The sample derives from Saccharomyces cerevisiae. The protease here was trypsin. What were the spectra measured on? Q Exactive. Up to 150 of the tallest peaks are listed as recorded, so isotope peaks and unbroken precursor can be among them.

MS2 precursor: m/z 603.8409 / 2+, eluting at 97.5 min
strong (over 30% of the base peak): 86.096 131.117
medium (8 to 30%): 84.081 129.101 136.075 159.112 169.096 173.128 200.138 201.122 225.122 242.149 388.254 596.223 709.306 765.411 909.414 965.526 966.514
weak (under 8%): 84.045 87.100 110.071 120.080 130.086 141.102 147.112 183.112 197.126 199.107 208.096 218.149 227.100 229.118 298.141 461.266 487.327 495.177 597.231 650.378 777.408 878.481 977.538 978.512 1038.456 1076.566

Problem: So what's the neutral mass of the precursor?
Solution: 1205.667 Da, from (m/z − 1.00728) × 2.

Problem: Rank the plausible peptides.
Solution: LQSLDYVGIAK 99%

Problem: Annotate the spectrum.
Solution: 147.112 [y1], 218.149 [y2], 388.254 [y4], 487.327 [y5], 650.378 [y6], 765.411 [y7], 965.526 [y9], 242.149 [b2], 129.101 [y1-18], 130.086 [y1-17], 200.138 [y2-18], 201.122 [y2-17], 1076.566 [y10-17], 225.122 [b2-17], 229.118 [internal-LD], 84.045 [imm. Q-17], 84.081 [imm. K-17], 86.096 [imm. L/I], 136.075 [imm. Y], 87.100 [imm. L/I isotope]

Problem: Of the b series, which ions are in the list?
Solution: b2.